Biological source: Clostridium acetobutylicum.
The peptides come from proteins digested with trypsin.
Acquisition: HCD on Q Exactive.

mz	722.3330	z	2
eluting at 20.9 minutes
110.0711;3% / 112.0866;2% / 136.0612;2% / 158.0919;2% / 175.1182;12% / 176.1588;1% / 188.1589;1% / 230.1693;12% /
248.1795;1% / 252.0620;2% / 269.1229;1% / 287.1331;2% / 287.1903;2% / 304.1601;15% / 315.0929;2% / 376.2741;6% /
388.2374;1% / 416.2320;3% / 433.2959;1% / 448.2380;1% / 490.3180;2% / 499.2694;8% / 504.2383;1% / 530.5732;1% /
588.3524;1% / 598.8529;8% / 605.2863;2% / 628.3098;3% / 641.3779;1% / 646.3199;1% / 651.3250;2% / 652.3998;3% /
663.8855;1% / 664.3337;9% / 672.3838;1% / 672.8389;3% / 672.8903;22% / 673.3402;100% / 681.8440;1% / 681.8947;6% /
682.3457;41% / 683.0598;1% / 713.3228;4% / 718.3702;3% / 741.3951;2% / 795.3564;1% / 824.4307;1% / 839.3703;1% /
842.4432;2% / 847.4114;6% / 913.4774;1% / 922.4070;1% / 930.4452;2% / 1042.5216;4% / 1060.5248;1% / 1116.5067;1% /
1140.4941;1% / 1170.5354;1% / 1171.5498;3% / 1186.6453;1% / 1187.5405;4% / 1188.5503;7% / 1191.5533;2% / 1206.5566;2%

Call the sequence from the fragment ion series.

Precursor record: m/z 722.3330 | charge 2+ | neutral mass 1442.651 Da.

y ladder from the C-terminus, baseline water + proton = 19.018:
y1 175.1182: +156.1004 = R
y2 304.1601: +129.0419 = E
y4 504.2383: +200.0782 = possibly A + E (order not shown)
y5 605.2863: +101.0480 = T
y6 718.3702: +113.0839 = L/I
y7 847.4114: +129.0412 = E
From the last y ion up to MH+: 596.25 = an unresolved gap

b-ion ladder, read starting at the N-terminus, from a single proton (1.007):
b1 287.1903: +286.1830 = G with the terminal +229.16
b2 416.2320: +129.0417 = E
b 839.3703: +423.1383 = an unresolved gap
b 1140.4941: +301.1238 = possibly D + W (order not shown)
Subtract the last b ion from the whole peptide (MH+, less water): 285.15 = possibly E + R, or V + W (order not shown)

b 416.2320 plus y 847.4114 differs from the neutral mass plus two protons by 181.02 = T(+79.97)

Sequence with mass gaps: [TMT6plex]-GET[Phospho]ELT[200.0782 Da]ER. L stands for leucine or isoleucine, which have the same mass.

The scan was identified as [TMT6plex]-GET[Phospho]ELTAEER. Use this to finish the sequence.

AE weighs 200.080, for the gap of 200.0782.
Whole peptide: calculated 1442.649 Da, measured 1442.651.

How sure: confident
Peaks accounted for: 175.1182 is y1, 304.1601 is y2, 504.2383 is y4, 605.2863 is y5, 718.3702 is y6, 847.4114 is y7, 287.1903 is b1, 416.2320 is b2, 839.3703 is b5, 1140.4941 is b8, 158.0919 is y1-NH3, 287.1331 is y2-NH3, 930.4452 is y8-H3PO4, 499.2694 is b3-H3PO4, 628.3098 is b4-H3PO4, 741.3951 is b5-H3PO4, 842.4432 is b6-H3PO4, 922.4070 is b6-H2O, 913.4774 is b7-H3PO4, 1042.5216 is b8-H3PO4, 388.2374 is a2, 673.3402 is precursor-H3PO4 2+, 713.3228 is precursor-H2O 2+, 112.0866 is R-NH3 immonium, 230.1693 is intact tag